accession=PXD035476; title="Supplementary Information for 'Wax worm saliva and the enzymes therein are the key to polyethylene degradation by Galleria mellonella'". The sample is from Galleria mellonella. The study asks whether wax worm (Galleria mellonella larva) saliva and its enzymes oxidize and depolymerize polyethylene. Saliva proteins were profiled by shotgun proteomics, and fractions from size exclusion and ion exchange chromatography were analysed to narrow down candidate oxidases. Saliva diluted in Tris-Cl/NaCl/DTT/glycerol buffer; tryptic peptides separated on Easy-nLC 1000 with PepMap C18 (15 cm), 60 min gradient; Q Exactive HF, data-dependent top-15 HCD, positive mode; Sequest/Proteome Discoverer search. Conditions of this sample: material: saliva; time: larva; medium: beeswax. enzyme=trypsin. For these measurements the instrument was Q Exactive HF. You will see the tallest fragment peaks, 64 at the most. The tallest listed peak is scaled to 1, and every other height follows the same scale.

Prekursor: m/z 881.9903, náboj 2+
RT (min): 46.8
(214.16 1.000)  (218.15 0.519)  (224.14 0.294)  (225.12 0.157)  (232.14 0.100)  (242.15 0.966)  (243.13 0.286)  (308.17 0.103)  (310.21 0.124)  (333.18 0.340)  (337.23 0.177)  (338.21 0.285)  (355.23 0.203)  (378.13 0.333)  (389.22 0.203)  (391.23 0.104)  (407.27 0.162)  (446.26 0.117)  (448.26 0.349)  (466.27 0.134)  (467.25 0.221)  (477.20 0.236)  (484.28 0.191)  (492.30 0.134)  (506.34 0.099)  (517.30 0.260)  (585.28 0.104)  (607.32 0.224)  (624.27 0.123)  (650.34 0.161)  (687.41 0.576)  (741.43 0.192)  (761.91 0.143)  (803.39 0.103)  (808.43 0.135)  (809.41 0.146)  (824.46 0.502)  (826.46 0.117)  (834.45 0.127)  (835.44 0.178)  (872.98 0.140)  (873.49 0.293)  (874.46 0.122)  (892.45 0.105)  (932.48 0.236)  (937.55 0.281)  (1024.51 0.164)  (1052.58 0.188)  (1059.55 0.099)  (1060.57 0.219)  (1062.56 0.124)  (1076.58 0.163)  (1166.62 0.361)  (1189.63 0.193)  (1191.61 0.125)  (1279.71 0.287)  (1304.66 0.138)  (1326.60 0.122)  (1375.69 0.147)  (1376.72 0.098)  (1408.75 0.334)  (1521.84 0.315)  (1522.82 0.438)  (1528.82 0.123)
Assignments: a2 (214.16); y2 (218.15); b2-H2O (224.14); b2-NH3 (225.12); b2 (242.15); int. IE (243.13); int. IHG (308.17); y3 (333.18); b3-H2O (337.23); b3-NH3 (338.21); b3 (355.23); y4 (446.26); b4-H2O (466.27); b4-NH3 (467.25); b4 (484.28); y5 (517.30); y7 (687.41); b7-H2O (808.43); b7-NH3 (809.41); y8 (824.46); prec-H2O 2+ (872.98); prec-NH3 2+ (873.49); y9 (937.55); y10 (1052.58); b9-NH3 (1059.55); b9 (1076.58); y11 (1166.62); y12 (1279.71); y13 (1408.75); y14 (1521.84); b14-NH3 (1528.82)
Assignment: QIIELNDIHGLAIDAK 99%
Modified residues: none; Monoisotopic mass: 1761.9625 Da; Mass error: +2.0 ppm; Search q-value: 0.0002; Source protein: Ommochrome-binding protein-like (LOC113515377, A0A6J1WT18); Position in protein: 231-246; Precursor neutral mass: 1761.966 Da
Looks chimeric with: LQFWEKGENAIGPFK, charge 2, m/z 882.46; its peaks: b3 (389.22); y3 (391.23); y4 (448.26); y9 (932.48)